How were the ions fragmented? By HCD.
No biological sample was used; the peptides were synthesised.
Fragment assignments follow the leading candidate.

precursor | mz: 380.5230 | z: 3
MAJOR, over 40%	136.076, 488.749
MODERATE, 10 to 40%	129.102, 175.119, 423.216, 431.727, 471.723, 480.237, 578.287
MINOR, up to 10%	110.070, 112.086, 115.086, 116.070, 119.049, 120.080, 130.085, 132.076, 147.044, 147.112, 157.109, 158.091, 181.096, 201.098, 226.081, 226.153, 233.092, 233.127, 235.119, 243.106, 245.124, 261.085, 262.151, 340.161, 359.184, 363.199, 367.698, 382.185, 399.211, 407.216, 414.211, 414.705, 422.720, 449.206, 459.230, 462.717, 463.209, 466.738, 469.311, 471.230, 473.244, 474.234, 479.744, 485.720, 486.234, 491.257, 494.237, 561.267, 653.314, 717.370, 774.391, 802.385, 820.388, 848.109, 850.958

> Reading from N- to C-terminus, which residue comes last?
It is arginine (R).

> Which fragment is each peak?
R-NH3 immonium (112.09), Y immonium (136.08), y(1)-H2O (157.11), y(1)-NH3 (158.09), y(1) (175.12), int NQ (243.11), y(2)-NH3 (245.12), b(2)-NH3 (261.09), y(2) (262.15), y(6)-NH3^2 (359.18), y(3) (363.20), y(6)^2 (367.70), int NQR (399.21), y(7)-H2O^2 (422.72), y(7)-NH3^2 (423.22), y(7)^2 (431.73), y(4)-H2O (473.24), y(4)-NH3 (474.23), y(8)-H2O^2 (479.74), y(8)-NH3^2 (480.24), y(8)^2 (488.75), y(4) (491.26), y(5)-NH3 (561.27), y(5) (578.29)

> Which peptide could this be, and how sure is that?
YNQRSQTSR
Posterior probability: 0.99

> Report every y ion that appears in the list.
y1, y2, y3, y4, y5, y6, y7 and y8.

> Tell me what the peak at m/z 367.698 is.
The m/z 367.698 peak is y(6)^2, meaning the last 6 residues (RSQTSR), charge 2+.

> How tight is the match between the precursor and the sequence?
Calculated m/z 380.5233 implies an error of -0.7 ppm.